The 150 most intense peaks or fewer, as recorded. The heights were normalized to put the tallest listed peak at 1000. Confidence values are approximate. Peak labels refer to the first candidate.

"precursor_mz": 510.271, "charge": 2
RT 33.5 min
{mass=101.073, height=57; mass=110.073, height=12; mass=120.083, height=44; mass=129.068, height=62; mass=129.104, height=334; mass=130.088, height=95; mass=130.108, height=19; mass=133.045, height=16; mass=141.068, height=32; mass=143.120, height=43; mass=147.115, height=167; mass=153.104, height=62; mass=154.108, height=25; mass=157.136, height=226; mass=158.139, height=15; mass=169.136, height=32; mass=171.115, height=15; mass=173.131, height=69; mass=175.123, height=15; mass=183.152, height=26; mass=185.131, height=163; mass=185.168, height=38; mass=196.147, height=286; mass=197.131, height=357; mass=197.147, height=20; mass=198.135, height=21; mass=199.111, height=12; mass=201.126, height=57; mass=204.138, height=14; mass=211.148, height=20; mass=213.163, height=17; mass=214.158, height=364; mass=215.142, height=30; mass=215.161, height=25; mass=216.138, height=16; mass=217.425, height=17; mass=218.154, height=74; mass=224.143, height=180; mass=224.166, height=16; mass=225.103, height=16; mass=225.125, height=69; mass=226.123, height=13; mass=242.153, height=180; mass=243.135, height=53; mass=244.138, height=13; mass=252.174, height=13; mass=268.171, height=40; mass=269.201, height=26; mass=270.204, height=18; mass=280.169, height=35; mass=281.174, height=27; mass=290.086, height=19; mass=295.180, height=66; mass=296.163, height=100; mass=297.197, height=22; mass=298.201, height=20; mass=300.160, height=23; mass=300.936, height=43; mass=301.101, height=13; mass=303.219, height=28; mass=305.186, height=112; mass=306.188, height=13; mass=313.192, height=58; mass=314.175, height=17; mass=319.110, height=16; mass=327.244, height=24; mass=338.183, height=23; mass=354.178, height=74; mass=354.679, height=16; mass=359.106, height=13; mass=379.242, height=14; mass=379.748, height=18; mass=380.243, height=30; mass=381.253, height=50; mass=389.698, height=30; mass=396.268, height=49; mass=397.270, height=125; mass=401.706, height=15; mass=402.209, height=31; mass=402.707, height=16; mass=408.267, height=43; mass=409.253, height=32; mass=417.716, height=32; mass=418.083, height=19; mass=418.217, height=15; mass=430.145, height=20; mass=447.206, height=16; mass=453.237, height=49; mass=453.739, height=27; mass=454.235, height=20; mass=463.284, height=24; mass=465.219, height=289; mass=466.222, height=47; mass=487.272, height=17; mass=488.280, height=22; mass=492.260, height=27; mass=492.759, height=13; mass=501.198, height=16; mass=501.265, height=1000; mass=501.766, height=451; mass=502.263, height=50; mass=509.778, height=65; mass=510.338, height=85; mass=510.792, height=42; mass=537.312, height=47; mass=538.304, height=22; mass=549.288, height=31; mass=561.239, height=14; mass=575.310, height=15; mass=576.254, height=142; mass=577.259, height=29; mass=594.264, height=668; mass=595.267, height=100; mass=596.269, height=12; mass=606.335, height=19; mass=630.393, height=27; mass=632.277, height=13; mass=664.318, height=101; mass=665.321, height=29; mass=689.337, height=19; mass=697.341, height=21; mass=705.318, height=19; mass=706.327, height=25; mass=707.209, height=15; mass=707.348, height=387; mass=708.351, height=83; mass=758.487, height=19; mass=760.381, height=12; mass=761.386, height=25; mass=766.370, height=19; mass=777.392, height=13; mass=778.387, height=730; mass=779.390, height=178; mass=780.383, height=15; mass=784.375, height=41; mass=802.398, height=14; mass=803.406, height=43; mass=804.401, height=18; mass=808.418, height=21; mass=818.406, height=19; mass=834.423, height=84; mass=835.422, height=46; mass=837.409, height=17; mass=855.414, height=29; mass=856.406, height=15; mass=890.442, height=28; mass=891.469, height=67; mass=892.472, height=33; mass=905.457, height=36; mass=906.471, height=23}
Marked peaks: 147.115 is y1 +K | 218.154 is y2 +A | 305.186 is y3 +S | 465.219 is y4 +C(cam) | 594.264 is y5 +E | 707.348 is y6 +L | 354.178 is y6 2+ | 778.387 is y7 +A | 389.698 is y7 2+ | 891.469 is y8 +L | 242.153 is b2 +QL | 313.192 is b3 +A | 129.104 is y1-H2O | 130.088 is y1-NH3 | 201.126 is y2-NH3 | 447.206 is y4-H2O | 576.254 is y5-H2O | 689.337 is y6-H2O | 760.381 is y7-H2O | 224.143 is b2-H2O | 225.125 is b2-NH3 | 295.180 is b3-H2O | 296.163 is b3-NH3 | 408.267 is b4-H2O | 409.253 is b4-NH3 | 537.312 is b5-H2O | 697.341 is b6-H2O | 784.375 is b7-H2O | 855.414 is b8-H2O | 856.406 is b8-NH3 | 101.073 is a1 | 214.158 is a2 | 501.265 is precursor-H2O 2+ | 157.136 is int LA-CO | 185.131 is int LA | 215.142 is int LE-CO | 243.135 is int LE | 290.086 is int EC(cam) | 301.101 is int C(cam)SA-H2O | 314.175 is int ALE | 319.110 is int C(cam)SA | 133.045 is imm(C(cam)) | 130.108 is y1-H2O 13C | 158.139 is int LA-CO 13C | 215.161 is a2 13C | 244.138 is int LE 13C | 306.188 is y3 13C | 354.679 is y6 2+ 13C | 466.222 is y4 13C | 501.766 is precursor-H2O 2+ 13C | 502.263 is precursor-H2O 2+ 13C2 | 577.259 is y5-H2O 13C | 595.267 is y5 13C | 596.269 is y5 13C2 | 708.351 is y6 13C | 779.390 is y7 13C | 892.472 is y8 13C
Ranking:
  QLALEC(cam)SAK	0.99
Chemical formula: C42H74N12O15S; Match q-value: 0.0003; Source protein: Anaerobic ribonucleoside-triphosphate reductase (nrdD, A0A291BWD3); Protein's organism: Brochothrix thermosphacta; Residues whose order the peaks leave open: none

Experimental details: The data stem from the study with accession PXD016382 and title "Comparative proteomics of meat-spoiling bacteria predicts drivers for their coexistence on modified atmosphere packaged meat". Sample details: material: bacterial cells; medium: meat simulation medium; time: exponential growth phase. Enzyme: trypsin. Mass spectrometer: Q Exactive HF-X. Fragmentation method: HCD.